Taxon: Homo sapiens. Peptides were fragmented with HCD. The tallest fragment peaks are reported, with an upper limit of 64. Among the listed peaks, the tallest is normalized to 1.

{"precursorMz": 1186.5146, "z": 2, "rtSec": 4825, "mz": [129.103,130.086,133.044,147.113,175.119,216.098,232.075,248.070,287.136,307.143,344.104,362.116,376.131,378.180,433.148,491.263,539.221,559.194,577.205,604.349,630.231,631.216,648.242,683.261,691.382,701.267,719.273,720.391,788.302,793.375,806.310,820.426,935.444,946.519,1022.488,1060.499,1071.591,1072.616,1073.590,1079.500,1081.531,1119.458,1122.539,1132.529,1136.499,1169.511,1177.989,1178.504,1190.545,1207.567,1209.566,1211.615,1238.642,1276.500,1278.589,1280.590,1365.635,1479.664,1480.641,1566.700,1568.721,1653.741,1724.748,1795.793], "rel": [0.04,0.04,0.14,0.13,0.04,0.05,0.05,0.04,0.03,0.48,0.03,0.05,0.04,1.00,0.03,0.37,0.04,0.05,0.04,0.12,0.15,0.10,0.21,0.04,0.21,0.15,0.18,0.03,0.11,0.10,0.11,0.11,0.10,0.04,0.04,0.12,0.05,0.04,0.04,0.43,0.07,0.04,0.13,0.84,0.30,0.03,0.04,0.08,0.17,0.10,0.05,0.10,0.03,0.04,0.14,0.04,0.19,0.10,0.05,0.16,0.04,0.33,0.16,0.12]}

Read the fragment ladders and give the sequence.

Precursor m/z = 1186.5146, charge = 2+, neutral mass = 2371.015 Da.

For the y series, read from the C-terminus and start from water plus a proton (19.018):
y1 147.113: +128.095 = K
y2 307.143: +160.030 = C(+57.02)
y3 378.180: +71.037 = A
y4 491.263: +113.083 = L/I
y5 604.349: +113.086 = L/I
y6 691.382: +87.033 = S
y7 820.426: +129.044 = E
y8 935.444: +115.018 = D
y9 1022.488: +87.044 = S
y10 1079.500: +57.012 = G
y11 1207.567: +128.067 = Q
y12 1278.589: +71.022 = A
y13 1365.635: +87.046 = S
y14 1479.664: +114.029 = N
y15 1566.700: +87.036 = S
y16 1653.741: +87.041 = S
What remains between the final y ion and the whole peptide (MH+)? 718.28 = unidentified residues

b ladder as read from the N-terminus, with a proton (1.007) as the base:
b 362.116: +361.109 = unidentified residues
b 577.205: +215.089 = possibly N + T, or Q + S (order not shown)
b 648.242: +71.037 = A
b 719.273: +71.031 = A
b 806.310: +87.037 = S

Reading, N- to C-terminus: [gap 361.109][gap 215.089]AASSNSAQGSDESLLAC[Carbamidomethyl]K (unresolved stretches are given as masses). L = Leu or Ile.

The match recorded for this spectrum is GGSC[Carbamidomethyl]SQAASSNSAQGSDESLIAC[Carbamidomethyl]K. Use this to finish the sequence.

GGSC[Carbamidomethyl] accounts for the 361.109 gap (calc. 361.106).
SQ accounts for the 215.089 gap (calc. 215.091).
The whole peptide comes to 2371.002 Da, against 2371.015 measured.

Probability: 0.99
Ion assignments:
129.103 → y1-H2O
130.086 → y1-NH3
133.044 → Imm-C(cam)
147.113 → y1
216.098 → internal-SQ
232.075 → internal-AC[Carbamidomethyl]
248.070 → internal-SC[Carbamidomethyl]
287.136 → internal-SQA
307.143 → y2
344.104 → b4-H2O
362.116 → b4
376.131 → internal-C[Carbamidomethyl]SQ
378.180 → y3
491.263 → y4
559.194 → b6-H2O
577.205 → b6
604.349 → y5
630.231 → b7-H2O
631.216 → b7-NH3
648.242 → b7
691.382 → y6
701.267 → b8-H2O
719.273 → b8
788.302 → b9-H2O
806.310 → b9
820.426 → y7
935.444 → y8
1022.488 → y9
1079.500 → y10
1177.989 → precursor-NH3^2
1190.545 → y11-NH3
1207.567 → y11
1276.500 → b14-NH3
1278.589 → y12
1365.635 → y13
1479.664 → y14
1566.700 → y15
1653.741 → y16
1724.748 → y17
1795.793 → y18